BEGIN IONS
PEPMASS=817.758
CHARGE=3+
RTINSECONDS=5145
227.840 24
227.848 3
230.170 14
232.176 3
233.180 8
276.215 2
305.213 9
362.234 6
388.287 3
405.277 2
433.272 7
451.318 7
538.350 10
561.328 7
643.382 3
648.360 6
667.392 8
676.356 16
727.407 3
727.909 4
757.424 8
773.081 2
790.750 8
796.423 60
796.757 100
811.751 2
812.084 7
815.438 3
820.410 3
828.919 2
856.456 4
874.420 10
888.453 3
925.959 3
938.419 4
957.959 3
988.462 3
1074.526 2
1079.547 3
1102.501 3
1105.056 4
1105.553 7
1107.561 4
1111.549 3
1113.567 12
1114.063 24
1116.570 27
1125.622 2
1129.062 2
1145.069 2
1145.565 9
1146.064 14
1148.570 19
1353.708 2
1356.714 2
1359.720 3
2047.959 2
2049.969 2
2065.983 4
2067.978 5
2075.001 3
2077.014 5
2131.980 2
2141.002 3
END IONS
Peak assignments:
- 796.757: precursor-CH4SO+++ isotope
- 796.423: precursor-CH4SO+++
- 676.356: b4
- 538.350: y2
- 874.420: b6-CH4SO
- 305.213: tag ion
- 757.424: y8++
- 667.392: y3
- 812.084: precursor-NH3+++
- 451.318: y1
- 433.272: b2
- 561.328: b3
- 648.360: a4
- 362.234: b1
- 856.456: y10-CH4SO++
- 938.419: b6
- 643.382: y6++
- 988.462: b7-CH4SO
- 888.453: y10++
- 1102.501: b8-CH4SO
- 811.751: precursor-H2O+++
- 405.277: a2
Proposed sequence: (tmtpro)-GAQDM(ox)DNNGK(tmtpro)EESK(tmtpro)
Probability: 99%
Mods: a TMTpro tag on the N-terminus, oxidation on M5, a TMTpro tag on K10 and a TMTpro tag on K14 | Chemical formula: C82[13C]21H170N22[15N]6O37S | Theoretical neutral mass: 2450.2529 Da | Matched intensity: 53% | Cleavages seen: 9 of 13 | Protein's organism: Homo sapiens | Observed mass: 2450.252 Da

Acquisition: The sample analysed here came from Homo sapiens. Conditions of this sample: method: TMTpro 18-plex, Orbitrap HCD MS2. Proteolytic enzyme: trypsin. Precursor fragmentation: HCD.